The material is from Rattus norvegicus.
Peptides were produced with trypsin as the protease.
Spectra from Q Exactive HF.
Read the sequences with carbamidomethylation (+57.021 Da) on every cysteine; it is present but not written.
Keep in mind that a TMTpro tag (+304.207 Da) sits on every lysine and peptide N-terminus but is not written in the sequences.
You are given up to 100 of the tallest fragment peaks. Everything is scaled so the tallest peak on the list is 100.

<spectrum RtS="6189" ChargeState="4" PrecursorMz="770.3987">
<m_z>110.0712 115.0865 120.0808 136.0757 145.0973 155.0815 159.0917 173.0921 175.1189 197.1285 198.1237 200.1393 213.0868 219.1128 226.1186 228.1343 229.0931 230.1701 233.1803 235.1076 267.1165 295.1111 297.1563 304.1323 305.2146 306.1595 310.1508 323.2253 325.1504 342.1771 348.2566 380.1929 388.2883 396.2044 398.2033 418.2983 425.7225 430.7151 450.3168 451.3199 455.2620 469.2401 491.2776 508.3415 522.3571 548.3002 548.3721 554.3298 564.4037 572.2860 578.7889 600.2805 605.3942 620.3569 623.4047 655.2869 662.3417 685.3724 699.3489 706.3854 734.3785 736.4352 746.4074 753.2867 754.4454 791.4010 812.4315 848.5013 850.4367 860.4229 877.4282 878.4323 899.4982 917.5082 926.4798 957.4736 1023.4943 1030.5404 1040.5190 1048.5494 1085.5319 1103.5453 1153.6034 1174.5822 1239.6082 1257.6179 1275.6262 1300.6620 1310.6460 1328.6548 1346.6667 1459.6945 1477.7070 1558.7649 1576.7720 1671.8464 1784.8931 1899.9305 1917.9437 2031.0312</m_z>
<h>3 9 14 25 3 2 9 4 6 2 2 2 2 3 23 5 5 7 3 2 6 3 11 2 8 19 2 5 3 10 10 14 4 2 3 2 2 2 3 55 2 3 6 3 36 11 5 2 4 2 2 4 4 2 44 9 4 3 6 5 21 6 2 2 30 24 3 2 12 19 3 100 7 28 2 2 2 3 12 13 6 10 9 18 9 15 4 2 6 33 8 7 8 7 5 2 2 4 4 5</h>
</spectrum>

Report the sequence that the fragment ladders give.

Precursor record: m/z 770.3987 | charge 4+ | neutral mass 3077.566 Da.

Take water plus a proton (19.018) as the start and read the y series from the C-terminus:
y1 451.3199: +432.3021 = K(+304.21)
y2 522.3571: +71.0372 = A
y3 623.4047: +101.0476 = T
y4 754.4454: +131.0407 = M
y5 917.5082: +163.0628 = Y
y6 1048.5494: +131.0412 = M
MH+ minus the last y ion: 2030.02 = a gap of unknown composition

Starting from a proton (1.007), the b series reads from the N-terminus:
b? 491.2776: +490.2703 = possibly W, or A + D, or E + G, after taking off the terminal +304.21
b? 548.3002: +57.0226 = G
b? 734.3785: +186.0783 = W
b? 791.4010: +57.0225 = G
b? 878.4323: +87.0313 = S
b? 1103.5453: +225.1130 = possibly P + Q
b? 1174.5822: +71.0369 = A
b? 1275.6262: +101.0440 = T
b? 1346.6667: +71.0405 = A
b? 1477.7070: +131.0403 = M
b? 1576.7720: +99.0650 = V
b? 1917.9437: +341.1717 = a gap of unknown composition
b? 2031.0312: +113.0875 = L/I

Combined: {490.2703}GWGS{225.1130}ATAMV{341.1717}LMYMTAK. These steps give only the mass of each gap. I and L are not distinguished.

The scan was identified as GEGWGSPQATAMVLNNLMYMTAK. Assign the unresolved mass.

490.2703 Da is [TMTpro]-GE, whose residues add up to 490.271.
225.1130 Da is PQ, whose residues add up to 225.111.
341.1717 Da is LNN, whose residues add up to 341.170.
Whole peptide: calculated 3077.563 Da, measured 3077.566.

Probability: 0.99
Assigned peaks: [(451.3199, "y1"), (522.3571, "y2"), (623.4047, "y3"), (754.4454, "y4"), (917.5082, "y5"), (1048.5494, "y6"), (491.2776, "b2"), (548.3002, "b3"), (734.3785, "b4"), (791.4010, "b5"), (878.4323, "b6"), (1103.5453, "b8"), (1174.5822, "b9"), (1275.6262, "b10"), (1346.6667, "b11"), (1477.7070, "b12"), (1576.7720, "b13"), (1917.9437, "b16"), (2031.0312, "b17"), (605.3942, "y3-H2O"), (736.4352, "y4-H2O"), (899.4982, "y5-H2O"), (1030.5404, "y6-H2O"), (860.4229, "b6-H2O"), (957.4736, "b7-H2O"), (1085.5319, "b8-H2O"), (1257.6179, "b10-H2O"), (1328.6548, "b11-H2O"), (1459.6945, "b12-H2O"), (1558.7649, "b13-H2O"), (1671.8464, "b14-H2O"), (1899.9305, "b16-H2O"), (706.3854, "a4"), (850.4367, "a6"), (145.0973, "int. AT-CO"), (155.0815, "int. AT-H2O"), (173.0921, "int. AT"), (198.1237, "int. PQ-CO"), (200.1393, "int. LN-CO"), (226.1186, "int. PQ"), (228.1343, "int. LN"), (229.0931, "int. NN"), (267.1165, "int. MY-CO"), (295.1111, "int. MY"), (297.1563, "int. PQA"), (304.1323, "int. TAM"), (342.1771, "int. LNN"), (398.2033, "int. PQAT"), (455.2620, "int. LNNL"), (469.2401, "int. PQATA"), (600.2805, "int. PQATAM"), (136.0757, "immonium Y"), (159.0917, "immonium W"), (305.2146, "cleaved tag")]